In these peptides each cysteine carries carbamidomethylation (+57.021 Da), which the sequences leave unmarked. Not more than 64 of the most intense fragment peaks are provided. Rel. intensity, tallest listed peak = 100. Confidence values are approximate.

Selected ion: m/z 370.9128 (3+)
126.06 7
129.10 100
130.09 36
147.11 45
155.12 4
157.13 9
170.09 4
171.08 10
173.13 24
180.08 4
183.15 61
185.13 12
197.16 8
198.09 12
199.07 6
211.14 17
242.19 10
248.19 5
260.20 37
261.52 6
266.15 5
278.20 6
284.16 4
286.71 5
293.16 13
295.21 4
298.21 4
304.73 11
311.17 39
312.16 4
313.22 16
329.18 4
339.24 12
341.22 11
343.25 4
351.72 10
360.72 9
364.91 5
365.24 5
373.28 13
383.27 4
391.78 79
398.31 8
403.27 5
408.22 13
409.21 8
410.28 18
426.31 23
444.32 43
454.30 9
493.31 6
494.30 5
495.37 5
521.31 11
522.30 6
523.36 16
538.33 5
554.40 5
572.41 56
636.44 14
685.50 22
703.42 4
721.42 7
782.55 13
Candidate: QSLPIKAILK, probability 0.99
Molecular formula: C52H95N13O13 | Mass error: -0.6 ppm | Explained intensity: 81% | Bonds covered: 7 of 9 | Precursor neutral mass: 1109.717 Da
What each peak is: 147.11 [y1], 260.20 [y2], 373.28 [y3], 444.32 [y4], 572.41 [y5], 286.71 [y5^2], 685.50 [y6], 343.25 [y6^2], 782.55 [y7], 391.78 [y7^2], 261.52 [y7^3], 329.18 [b3], 129.10 [y1-H2O], 130.09 [y1-NH3], 242.19 [y2-H2O], 426.31 [y4-H2O], 278.20 [y5-NH3^2], 383.27 [y7-NH3^2], 198.09 [b2-H2O], 199.07 [b2-NH3], 311.17 [b3-H2O], 312.16 [b3-NH3], 408.22 [b4-H2O], 409.21 [b4-NH3], 521.31 [b5-H2O], 721.42 [b7-NH3], 360.72 [b7-H2O^2], 364.91 [parent-H2O^3], 157.13 [internal AI-CO], 183.15 [internal LP-CO], 185.13 [internal AI], 211.14 [internal LP], 298.21 [internal AIL], 313.22 [internal IKA], 339.24 [internal PIK], 410.28 [internal PIKA], 523.36 [internal PIKAI], 636.44 [internal PIKAIL], 365.24 [parent-H2O^3 iso1]

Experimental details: The sample: run type: standard. Fragmentation method: HCD. Material: synthetic peptides.